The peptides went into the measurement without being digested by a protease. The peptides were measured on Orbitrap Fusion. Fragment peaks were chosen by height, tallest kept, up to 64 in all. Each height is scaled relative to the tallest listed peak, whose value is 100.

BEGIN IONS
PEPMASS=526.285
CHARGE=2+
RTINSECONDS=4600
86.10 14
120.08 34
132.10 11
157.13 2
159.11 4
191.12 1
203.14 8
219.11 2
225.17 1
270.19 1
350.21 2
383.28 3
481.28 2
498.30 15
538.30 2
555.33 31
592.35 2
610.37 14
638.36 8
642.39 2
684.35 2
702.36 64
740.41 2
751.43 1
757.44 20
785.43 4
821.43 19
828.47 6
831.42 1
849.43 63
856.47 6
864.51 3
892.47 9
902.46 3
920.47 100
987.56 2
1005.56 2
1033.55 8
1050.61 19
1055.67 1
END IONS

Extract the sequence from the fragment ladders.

Since the precursor at m/z 526.285 has charge 2+, its neutral mass is 1050.555 Da.

y fragments, read from the C-terminus, starting with one water and one proton (19.018):
y1 132.10: +113.08 = L/I
y2 203.14: +71.04 = A
y3 350.21: +147.07 = F
Remainder from the last y ion to MH+: 701.35 = a gap that this step does not resolve

The b-ion series, read from the N-terminus, with a start of 1.007 (one proton):
b2 270.19: +269.18 = possibly L/I + R
b3 383.28: +113.09 = L/I
b4 498.30: +115.02 = D
b5 555.33: +57.03 = G
b6 702.36: +147.03 = M(+15.99)
b7 849.43: +147.07 = F
b8 920.47: +71.04 = A
Interval from the last b ion to the full peptide (MH+ less H2O): 113.08 = L/I

Combined: {269.18}LDGM[Oxidation]FAL. These steps give only the mass of each gap. L is written for L/I.

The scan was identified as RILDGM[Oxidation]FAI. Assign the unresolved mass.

- RI: calculated 269.185, observed 269.18
Calculated mass 1050.553 Da; observed 1050.555 Da.

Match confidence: firm
Marked peaks: 86.10 -> imm. L/I, 120.08 -> imm. F, 132.10 -> y1, 191.12 -> internal-FA-CO, 203.14 -> y2, 219.11 -> internal-FA, 270.19 -> b2, 350.21 -> y3, 383.28 -> b3, 481.28 -> b4-NH3, 498.30 -> b4, 538.30 -> b5-NH3, 555.33 -> b5, 638.36 -> b6-CH4SO, 684.35 -> b6-H2O, 702.36 -> b6, 785.43 -> b7-CH4SO, 821.43 -> a7, 831.42 -> b7-H2O, 849.43 -> b7, 856.47 -> b8-CH4SO, 892.47 -> a8, 902.46 -> b8-H2O, 920.47 -> b8